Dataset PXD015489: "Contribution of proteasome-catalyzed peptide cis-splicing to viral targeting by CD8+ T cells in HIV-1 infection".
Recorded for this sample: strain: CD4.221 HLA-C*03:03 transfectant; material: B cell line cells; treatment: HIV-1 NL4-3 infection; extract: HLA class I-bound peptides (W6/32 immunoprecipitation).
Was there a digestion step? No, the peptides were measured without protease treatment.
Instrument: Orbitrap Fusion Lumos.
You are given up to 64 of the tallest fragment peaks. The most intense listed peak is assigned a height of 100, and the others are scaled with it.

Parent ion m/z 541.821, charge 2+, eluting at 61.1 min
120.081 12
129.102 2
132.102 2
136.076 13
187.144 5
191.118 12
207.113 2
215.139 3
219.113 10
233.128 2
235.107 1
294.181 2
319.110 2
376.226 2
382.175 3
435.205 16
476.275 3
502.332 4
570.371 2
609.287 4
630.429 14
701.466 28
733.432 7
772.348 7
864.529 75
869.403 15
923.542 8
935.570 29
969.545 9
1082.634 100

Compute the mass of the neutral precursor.
1081.627 Da, found by subtracting 1.00728 from the m/z and multiplying the difference by 2.

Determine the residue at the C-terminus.
Residue: leucine or isoleucine (L/I).

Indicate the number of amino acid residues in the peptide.
Residues: 9.

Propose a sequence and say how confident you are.
FAYAKRTLL
Posterior probability: 99%

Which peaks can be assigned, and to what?
precursor at 1082.634; y7 at 864.529; y8 at 935.570; y6 at 701.466; b4-H2O at 435.205; y5 at 630.429; imm. Y at 136.076; imm. F at 120.081; a2 at 191.118; b2 at 219.113; int TL-CO at 187.144; y4 at 502.332; b3 at 382.175; b8++ at 476.275; int TL at 215.139; int AY-CO at 207.113; y1 at 132.102; int AY at 235.107

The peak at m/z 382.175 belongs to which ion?
The peak at m/z 382.175 is assigned to b3, which represents the first 3 residues (FAY), charge 1+.